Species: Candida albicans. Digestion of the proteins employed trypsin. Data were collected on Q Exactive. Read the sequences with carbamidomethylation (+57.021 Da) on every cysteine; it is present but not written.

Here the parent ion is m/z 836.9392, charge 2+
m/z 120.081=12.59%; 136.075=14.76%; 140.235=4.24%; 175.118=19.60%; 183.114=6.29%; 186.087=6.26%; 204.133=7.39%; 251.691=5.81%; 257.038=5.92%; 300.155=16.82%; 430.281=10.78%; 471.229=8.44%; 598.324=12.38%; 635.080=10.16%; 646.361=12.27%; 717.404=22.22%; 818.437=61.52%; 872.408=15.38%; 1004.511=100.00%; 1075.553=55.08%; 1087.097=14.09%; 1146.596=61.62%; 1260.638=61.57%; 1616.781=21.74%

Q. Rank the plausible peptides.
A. ADLLNAAWTASEAALR (0.99)

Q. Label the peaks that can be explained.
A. [(175.118, "y1"), (186.087, "internal NA"), (300.155, "b3"), (430.281, "y4"), (598.324, "b6"), (646.361, "y6"), (818.437, "y8"), (1004.511, "y9"), (1075.553, "y10"), (1146.596, "y11"), (1260.638, "y12")]

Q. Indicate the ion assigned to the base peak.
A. m/z 1004.511 corresponds to y9, i.e. the last 9 residues (WTASEAALR), charge 1+.

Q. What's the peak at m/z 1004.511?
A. The peak at m/z 1004.511 is y9: the last 9 residues (WTASEAALR), charge 1+.

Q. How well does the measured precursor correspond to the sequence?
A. The calculated m/z comes out at 836.9363, for an error of +3.5 ppm.

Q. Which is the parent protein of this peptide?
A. Peptidase M24 domain-containing protein (CAALFM_C702100WA, A0A1D8PR11), residues 147 to 162.